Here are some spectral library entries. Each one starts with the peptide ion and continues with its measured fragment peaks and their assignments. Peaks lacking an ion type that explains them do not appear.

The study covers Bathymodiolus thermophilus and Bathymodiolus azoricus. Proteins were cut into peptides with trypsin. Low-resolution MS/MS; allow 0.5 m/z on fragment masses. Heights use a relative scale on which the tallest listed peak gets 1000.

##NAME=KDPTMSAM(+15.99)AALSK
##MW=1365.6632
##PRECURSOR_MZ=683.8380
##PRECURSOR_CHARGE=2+
Peak m/z, RelativeIntensity, assignment
234.3, 102, y2+
347.4, 107, y3+
562.2, 503, y11++
620.1, 312, y12++
660.2, 164, b6+
674.7, 594, precursor-H2O++
707.5, 108, y7+
731.4, 102, b7+
794.5, 379, y8+
925.5, 333, y9+
1020.6, 105, b10+
1026.5, 115, y10+
1123.6, 1000, y11+
1124.5, 381, y11+ M+1
1133.6, 248, b11+
1238.6, 319, y12+
1239.7, 239, y12+ M+1
//
Probability: 99%

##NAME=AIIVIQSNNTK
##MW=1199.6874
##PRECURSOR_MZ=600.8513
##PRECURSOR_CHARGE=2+
Peak m/z, RelativeIntensity, assignment
185.2, 136, b2+
298.3, 350, b3+
362.4, 82, y3+
369.4, 102, a4+
397.3, 689, b4+
398.4, 136, b4+ M+1
459.4, 96, y4-NH3+
476.3, 271, y4+
510.4, 513, b5+
511.5, 127, b5+ M+1
563.3, 696, y5+
564.4, 140, y5+ M+1
591.8, 1000, precursor-H2O++
638.5, 291, b6+
674.4, 97, y6-NH3+
691.4, 941, y6+
692.4, 251, y6+ M+1
725.5, 165, b7+
726.5, 80, b7+ M+1
804.5, 857, y7+
805.5, 274, y7+ M+1
839.5, 75, b8+
903.5, 617, y8+
904.6, 158, y8+ M+1
1016.7, 226, y9+
//
Probability: 99%

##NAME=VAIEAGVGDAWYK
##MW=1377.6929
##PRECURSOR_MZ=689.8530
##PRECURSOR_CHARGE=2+
Peak m/z, RelativeIntensity, assignment
310.3, 146, y2+
385.3, 152, a4+
413.3, 112, b4+
484.4, 213, b5+
496.2, 250, y3+
513.3, 93, a6+
541.3, 128, b6+
567.3, 228, y4+
568.3, 59, y4+ M+1
604.8, 501, y11++
612.4, 147, a7+
622.4, 95, b7-H2O+
640.4, 637, b7+
641.5, 193, b7+ M+1
680.7, 436, precursor-H2O++
682.4, 146, y5+
683.5, 58, y5+ M+1
739.4, 1000, y6+
740.4, 420, y6+ M+1
812.5, 99, b9+
838.4, 323, y7+
839.5, 117, y7+ M+1
865.4, 66, b10-H2O+
883.5, 153, b10+
895.5, 971, y8+
896.5, 458, y8+ M+1
966.5, 714, y9+
967.5, 207, y9+ M+1
1069.6, 173, b11+
1070.7, 80, b11+ M+1
1078.6, 58, y10-NH3+
1095.5, 392, y10+
1096.5, 234, y10+ M+1
1208.6, 85, y11+
1232.6, 98, b12+
1233.5, 94, b12+ M+1
//
Probability: 99%

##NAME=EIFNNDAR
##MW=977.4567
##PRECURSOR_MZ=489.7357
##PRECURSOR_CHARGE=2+
Peak m/z, RelativeIntensity, assignment
225.2, 46, b2-H2O+
246.3, 81, y2+
361.3, 136, y3+
368.9, 474, y6++
372.3, 97, b3-H2O+
373.4, 18, b3-H2O+ M+1
457.4, 22, y4-H2O+
458.4, 57, y4-NH3+
475.3, 143, y4+
480.9, 1000, precursor-H2O++
589.4, 223, y5+
590.3, 46, y5+ M+1
600.4, 68, b5-H2O+
715.4, 48, b6-H2O+
719.4, 55, y6-NH3+
733.5, 18, b6+
736.5, 260, y6+
737.4, 70, y6+ M+1
787.5, 20, b7-NH3+
//
Probability: 99%

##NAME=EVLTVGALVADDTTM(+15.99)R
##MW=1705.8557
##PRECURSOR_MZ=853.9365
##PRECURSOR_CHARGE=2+
Peak m/z, RelativeIntensity, assignment
524.3, 223, y4+ or b5-H2O+
639.3, 186, y5+
652.4, 255, b7-H2O+
683.5, 152, y13++
740.1, 179, y14++
754.4, 567, y6+
755.3, 222, y6+ M+1
765.5, 368, b8-H2O+
766.6, 183, b8-H2O+ M+1
783.5, 172, b8+
784.5, 98, b8+ M+1
825.4, 1000, y7+
826.4, 379, y7+ M+1
845.1, 352, precursor-H2O++
864.5, 255, b9-H2O+
865.5, 95, b9-H2O+ M+1
882.6, 183, b9+
883.6, 92, b9+ M+1
924.4, 626, y8+
925.4, 383, y8+ M+1
935.6, 251, b10-H2O+
936.5, 115, b10-H2O+ M+1
953.5, 219, b10+
954.5, 116, b10+ M+1
1037.5, 347, y9+
1038.5, 197, y9+ M+1
1068.7, 118, b11+
1108.5, 126, y10+
1165.6, 592, y11+
1166.6, 315, y11+ M+1
//
Probability: 99%